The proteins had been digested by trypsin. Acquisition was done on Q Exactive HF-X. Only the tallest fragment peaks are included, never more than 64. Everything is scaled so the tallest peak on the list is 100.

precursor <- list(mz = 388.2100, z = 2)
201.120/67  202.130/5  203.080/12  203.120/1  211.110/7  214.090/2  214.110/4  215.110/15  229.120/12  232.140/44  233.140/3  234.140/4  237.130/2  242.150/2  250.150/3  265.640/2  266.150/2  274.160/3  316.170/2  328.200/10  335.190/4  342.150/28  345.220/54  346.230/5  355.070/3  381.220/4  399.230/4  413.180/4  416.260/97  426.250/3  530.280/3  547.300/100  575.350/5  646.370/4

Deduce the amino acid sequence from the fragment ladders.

The precursor at m/z 388.2100 with charge 2+ has a neutral mass of 774.405 Da.

y ladder, read from the C-terminal end, beginning with water plus a proton (19.018):
y2 232.140: +213.122 = maybe G + R, or N + V; order not shown
y3 345.220: +113.080 = L/I
y4 416.260: +71.040 = A
y5 547.300: +131.040 = M
y6 646.370: +99.070 = V
Gap between the last y ion and the whole peptide (MH+): 129.04 = E

From these steps alone: EVMAL[213.122]. Each L may be isoleucine.

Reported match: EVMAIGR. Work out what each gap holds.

GR weighs 213.123, for the gap of 213.122.
Whole peptide: calculated 774.406 Da, measured 774.405.

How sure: 99%
Assignments: a2 201.120, b2-H2O 211.110, y2-NH3 215.110, b2 229.120, y2 232.140, int(AIG) 242.150, y5-NH3^2 265.640, int(MAI) 316.170, y3-NH3 328.200, b3-H2O 342.150, y3 345.220, y4-NH3 399.230, b4-H2O 413.180, y4 416.260, y5-NH3 530.280, y5 547.300, y6 646.370